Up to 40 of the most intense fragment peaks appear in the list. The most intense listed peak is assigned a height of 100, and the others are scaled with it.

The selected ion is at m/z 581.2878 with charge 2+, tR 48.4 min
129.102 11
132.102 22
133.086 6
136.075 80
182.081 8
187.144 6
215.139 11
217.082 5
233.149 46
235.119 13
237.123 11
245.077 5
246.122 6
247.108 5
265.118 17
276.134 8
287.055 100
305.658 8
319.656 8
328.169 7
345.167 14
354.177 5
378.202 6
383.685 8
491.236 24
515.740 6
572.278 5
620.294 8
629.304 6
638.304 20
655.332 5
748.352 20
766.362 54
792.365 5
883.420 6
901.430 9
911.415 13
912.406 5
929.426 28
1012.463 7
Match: HPQQFQYTL [99%]
Chemical formula: C54H76N14O15 | Calculated monoisotopic mass: 1160.5615 Da | Intensity explained: 74% | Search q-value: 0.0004 | Protein match: Phytanoyl-CoA dioxygenase, peroxisomal (PHYH, O14832) | Residues: 40-48 | Protein's organism: Homo sapiens | Neutral mass: 1160.561 Da | Residues the ladder does not order: H1-P2
Assignments:
imm. Y	136.08
b6	766.36
y2	233.15
b7	929.43
b4	491.24
y1	132.10
b6-H2O	748.35
b5	638.30
internal YT	265.12
b3-H2O	345.17
b2	235.12
b7-H2O	911.42
internal YT-CO	237.12
y2-H2O	215.14
a7	901.43
b5-H2O	620.29
b5++	319.66
b6++	383.69
internal QF	276.13
b8-H2O	1012.46
internal PQQFQ	629.30
b8++	515.74
y3-H2O	378.20
b4++	246.12
internal PQQ	354.18
precursor-H2O++	572.28
internal YT-H2O	247.11
b7-NH3	912.41
internal PQQFQY	792.37

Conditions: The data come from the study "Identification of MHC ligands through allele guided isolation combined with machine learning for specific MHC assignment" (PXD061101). The sample was prepared from Homo sapiens. The sample: strain: LP-1; material: cell line MHC class I immunopeptides; extract: 20% acetonitrile C18 elution. Enzyme field: none; sample not digested. MS instrument: Q Exactive | fragmentation: HCD.